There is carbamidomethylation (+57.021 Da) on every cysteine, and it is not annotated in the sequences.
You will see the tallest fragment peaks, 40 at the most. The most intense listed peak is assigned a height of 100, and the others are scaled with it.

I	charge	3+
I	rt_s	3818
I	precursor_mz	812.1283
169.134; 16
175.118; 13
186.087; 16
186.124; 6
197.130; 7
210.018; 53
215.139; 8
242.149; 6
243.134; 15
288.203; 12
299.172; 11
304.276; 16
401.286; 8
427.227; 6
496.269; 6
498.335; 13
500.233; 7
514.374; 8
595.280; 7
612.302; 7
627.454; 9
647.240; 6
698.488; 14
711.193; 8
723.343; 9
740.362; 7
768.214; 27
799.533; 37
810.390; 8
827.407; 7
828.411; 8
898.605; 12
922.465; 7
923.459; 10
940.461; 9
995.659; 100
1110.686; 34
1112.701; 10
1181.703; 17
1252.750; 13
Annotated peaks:
169.13: int(PV-28)
175.12: y1
186.09: b2
197.13: int(PV)
215.14: int(LE-28)
242.15: int(QL)
243.13: int(LE)
288.20: y2
299.17: b3
401.29: y3
427.23: b4
498.34: y9(2+)
514.37: y4
595.28: b6-17
612.30: b6
627.45: y5
698.49: y6
723.34: b7-17
740.36: b7
799.53: y7
827.41: b8
898.61: y8
922.47: b9-18
923.46: b9-17
995.66: y9
1110.69: y10
1181.70: y11
1252.75: y12
Assignment: GQLQNAQSILEAADPVTALLLLR - confident, 99%
Mods: none; Molecular formula: C107H184N30O34; Precursor error: +1.6 ppm; Cleavages seen: 18 of 22; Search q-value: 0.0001; Organism: Toxoplasma gondii; Observed mass: 2433.363 Da; Order not shown by the fragments: G1-Q2, N5-A6, I9-E11

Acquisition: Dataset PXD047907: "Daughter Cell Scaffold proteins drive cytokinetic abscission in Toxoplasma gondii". Sampled organism(s): Toxoplasma gondii GT1. Sample conditions: material: tachyzoites. The proteins had been digested by trypsin. MS used: Q Exactive.